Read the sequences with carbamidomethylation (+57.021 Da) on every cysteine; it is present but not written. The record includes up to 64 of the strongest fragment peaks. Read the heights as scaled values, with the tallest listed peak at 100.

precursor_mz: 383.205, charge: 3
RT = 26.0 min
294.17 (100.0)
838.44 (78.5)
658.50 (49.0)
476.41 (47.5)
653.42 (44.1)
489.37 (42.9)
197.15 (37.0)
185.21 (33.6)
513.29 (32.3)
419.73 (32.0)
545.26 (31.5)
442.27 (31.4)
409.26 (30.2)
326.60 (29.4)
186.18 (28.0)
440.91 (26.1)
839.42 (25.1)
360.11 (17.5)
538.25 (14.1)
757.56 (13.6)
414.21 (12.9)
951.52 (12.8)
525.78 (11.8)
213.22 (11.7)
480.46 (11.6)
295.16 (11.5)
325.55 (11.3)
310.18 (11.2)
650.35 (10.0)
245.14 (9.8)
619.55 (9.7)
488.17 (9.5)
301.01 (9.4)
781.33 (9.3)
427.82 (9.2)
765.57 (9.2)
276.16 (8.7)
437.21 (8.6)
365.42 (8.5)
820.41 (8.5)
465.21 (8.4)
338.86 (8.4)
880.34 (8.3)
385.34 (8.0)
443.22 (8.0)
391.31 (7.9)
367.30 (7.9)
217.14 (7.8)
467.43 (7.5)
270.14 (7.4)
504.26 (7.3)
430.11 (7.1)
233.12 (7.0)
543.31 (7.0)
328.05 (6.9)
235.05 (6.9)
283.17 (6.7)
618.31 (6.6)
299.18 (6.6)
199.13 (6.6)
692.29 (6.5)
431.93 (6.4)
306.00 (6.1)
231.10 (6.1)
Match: PVLGKDEDFK 99%
Mods: none
Theoretical neutral mass: 1146.5921 Da
Cleavages seen: 8 of 9
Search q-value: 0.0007
Protein's organism: Mus musculus
Precursor neutral mass: 1146.593 Da
Order not shown by the fragments: F9-K10
Assigned peaks: b2+ 197.15 | y2-H2O+ 276.16 | y2+ 294.17 | b6++ 306.00 | b3+ 310.18 | b4+ 367.30 | y3+ 409.26 | y7++ 419.73 | b8++ 427.82 | y8++ 476.41 | y9++ 525.78 | y4+ 538.25 | y5+ 653.42 | y6+ 781.33 | y7-H2O+ 820.41 | y7+ 838.44 | y7+ 13C 839.42 | y8+ 951.52

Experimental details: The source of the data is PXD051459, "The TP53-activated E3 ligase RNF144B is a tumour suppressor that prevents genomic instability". Source organism: Mus musculus. Experimental condition: material: oncogene-expressing (E1A, HRas G12V) mouse embryonic fibroblasts; genotype: control shRNA (Renilla); medium: DMEM with 10% FBS. The peptides come from proteins digested with trypsin. Spectra from Orbitrap Eclipse, fragmentation method HCD. Fragment m/z values are accurate only to about 0.5.